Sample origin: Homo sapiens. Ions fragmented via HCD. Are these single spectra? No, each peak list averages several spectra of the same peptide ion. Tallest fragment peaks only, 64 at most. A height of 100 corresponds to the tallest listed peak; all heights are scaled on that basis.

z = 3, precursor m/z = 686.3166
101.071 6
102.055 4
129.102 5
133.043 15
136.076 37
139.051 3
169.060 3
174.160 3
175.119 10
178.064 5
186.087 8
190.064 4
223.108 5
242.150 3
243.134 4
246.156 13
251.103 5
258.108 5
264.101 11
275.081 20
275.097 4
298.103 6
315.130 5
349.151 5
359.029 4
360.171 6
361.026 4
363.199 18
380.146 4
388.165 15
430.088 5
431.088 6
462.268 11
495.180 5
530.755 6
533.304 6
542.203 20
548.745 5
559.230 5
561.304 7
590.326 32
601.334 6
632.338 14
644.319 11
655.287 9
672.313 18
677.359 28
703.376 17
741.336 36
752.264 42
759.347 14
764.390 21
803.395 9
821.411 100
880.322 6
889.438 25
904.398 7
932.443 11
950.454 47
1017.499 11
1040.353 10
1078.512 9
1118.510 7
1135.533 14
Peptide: GC[+57.0215]GIGGGISYGQEGSSGAVSTR 99%
Molecular formula: C82H133N27O33S
Calculated mass: 2055.9280 Da
Explained intensity: 69%
Taxon: Homo sapiens
Explained peaks:
Q immonium	101.071
E immonium	102.055
C(cam) immonium	133.043
Y immonium	136.076
y1	175.119
int(GQ)	186.087
a2	190.064
int(SY-28)	223.108
int(SY)	251.103
int(QE)	258.108
b3	275.081
int(GQE)	315.130
int(YGQ)	349.151
a4	360.171
y3	363.199
b4	388.165
y4	462.268
y11-18^2+	530.755
y5	533.304
b7	559.230
y6	590.326
a8	644.319
b8	672.313
y7	677.359
b9-18	741.336
b9	759.347
y8	764.390
y9-18	803.395
y9	821.411
b10-18	904.398
y10-18	932.443
y10	950.454
y11	1078.512
y12-17	1118.510
y12	1135.533